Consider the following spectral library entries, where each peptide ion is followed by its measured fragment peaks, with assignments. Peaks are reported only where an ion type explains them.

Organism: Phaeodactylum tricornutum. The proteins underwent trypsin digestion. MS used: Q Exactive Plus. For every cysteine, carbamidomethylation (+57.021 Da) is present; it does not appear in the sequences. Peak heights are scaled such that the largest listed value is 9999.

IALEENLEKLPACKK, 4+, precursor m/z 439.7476
```
[129.102,9896] [y1-H2O]
[130.086,1576] [y1-NH3]
[147.113,2036] [y1]
[157.134,9999] [a2]
[185.129,4311] [b2]
[275.208,1143] [y2]
[329.126,1514] [internal PAC]
[435.238,1765] [y3]
[457.221,1866] [internal PACK]
[506.277,1124] [y4]
[603.328,8041] [y5]
[716.412,2578] [y6]
[729.886,1328] [y12^2]
[844.506,1369] [y7]
```
Assignment confidence: confident, 99%

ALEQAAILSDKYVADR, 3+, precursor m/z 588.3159
```
[136.075,699] [Y immonium]
[157.133,9999] [a2]
[175.118,3852] [y1]
[185.127,3669] [b2]
[200.102,721] [internal QA]
[240.096,2673] [internal EQ-H2O]
[256.164,975] [internal AAI]
[258.107,1128] [internal EQ]
[271.138,895] [internal QAA]
[311.133,3034] [internal EQA-H2O]
[329.144,847] [internal EQA]
[361.181,1022] [y3]
[400.180,700] [internal EQAA]
[460.249,1299] [y4]
[477.235,954] [y8^2]
[533.777,1698] [y9^2]
[590.319,899] [y10^2]
[623.311,1969] [y5]
[625.838,1088] [y11^2]
[661.356,1373] [y12^2]
[716.875,1125] [y13-NH3^2]
[751.405,2250] [y6]
[866.432,1201] [y7]
[953.463,4343] [y8]
[1066.548,4255] [y9]
[1179.631,1369] [y10]
[1250.666,1001] [y11]
[1321.701,770] [y12]
```
Assignment confidence: confident, 99%

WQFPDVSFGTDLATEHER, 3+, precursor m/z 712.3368
```
[159.091,9999] [W immonium]
[175.118,5195] [y1]
[298.116,3693] [b2-NH3]
[312.155,2462] [internal PDV]
[315.143,3728] [b2]
[360.155,1892] [internal FPD]
[671.306,2697] [y5]
[742.344,3288] [y6]
[855.430,4509] [y7]
[1071.504,1578] [y9]
[1128.528,5073] [y10]
[1275.596,2307] [y11]
[1362.628,3178] [y12]
```
Assignment confidence: probable, 90%